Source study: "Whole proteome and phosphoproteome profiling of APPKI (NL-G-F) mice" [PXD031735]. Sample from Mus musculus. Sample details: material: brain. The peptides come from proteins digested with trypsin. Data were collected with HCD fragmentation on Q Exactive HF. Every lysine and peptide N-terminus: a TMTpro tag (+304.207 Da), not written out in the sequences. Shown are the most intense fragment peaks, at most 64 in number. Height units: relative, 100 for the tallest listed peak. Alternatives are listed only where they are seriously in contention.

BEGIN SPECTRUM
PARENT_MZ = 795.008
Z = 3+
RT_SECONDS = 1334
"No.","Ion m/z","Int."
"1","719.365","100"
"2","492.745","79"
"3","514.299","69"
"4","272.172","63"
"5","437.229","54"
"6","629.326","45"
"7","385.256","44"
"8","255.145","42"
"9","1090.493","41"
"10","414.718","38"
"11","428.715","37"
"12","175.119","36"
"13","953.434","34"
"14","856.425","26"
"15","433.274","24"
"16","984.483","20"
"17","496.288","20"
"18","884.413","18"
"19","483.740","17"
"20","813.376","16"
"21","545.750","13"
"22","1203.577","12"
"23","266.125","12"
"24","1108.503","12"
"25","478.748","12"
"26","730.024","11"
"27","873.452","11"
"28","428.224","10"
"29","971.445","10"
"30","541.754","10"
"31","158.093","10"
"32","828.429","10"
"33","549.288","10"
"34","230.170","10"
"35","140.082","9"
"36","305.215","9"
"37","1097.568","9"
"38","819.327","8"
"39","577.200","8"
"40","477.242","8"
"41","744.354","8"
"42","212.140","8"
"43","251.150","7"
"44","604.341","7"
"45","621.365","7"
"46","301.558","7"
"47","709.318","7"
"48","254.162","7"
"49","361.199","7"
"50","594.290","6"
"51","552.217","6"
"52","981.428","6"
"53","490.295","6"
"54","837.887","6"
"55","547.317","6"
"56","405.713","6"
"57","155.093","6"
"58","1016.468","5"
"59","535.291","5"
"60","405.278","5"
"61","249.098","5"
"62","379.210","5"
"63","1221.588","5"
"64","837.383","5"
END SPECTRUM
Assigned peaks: 719.365 b5 | 492.745 b7^2 | 514.299 y4 | 272.172 y2 | 629.326 y5 | 385.256 y3 | 255.145 y2-NH3 | 428.715 b6^2 | 175.119 y1 | 856.425 b6 | 433.274 b1 | 984.483 b7 | 496.288 y4-H2O | 884.413 y8-H3PO4 | 483.740 b7-H2O^2 | 813.376 y7-H3PO4 | 266.125 HQ internal | 158.093 y1-NH3 | 828.429 a6 | 549.288 b8^2 | 305.215 whole tag | 1097.568 b8 | 744.354 y6 | 251.150 IH internal | 604.341 b4 | 254.162 y2-H2O | 490.295 b2 | 547.317 b3 | 405.278 a1 | 379.210 HQI internal
Best hit: QGGGDHQIHS[+79.9663]AS[+79.9663]DDEIPR
Confidence: confident
Other contenders: none
Chemical formula: C85[13C]7H146N28[15N]2O40P2
Theoretical neutral mass: 2381.9963 Da
Intensity explained: 65%
Backbone bonds with an ion: 14 of 17
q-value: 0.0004
Stretches of unproven order: H9-S12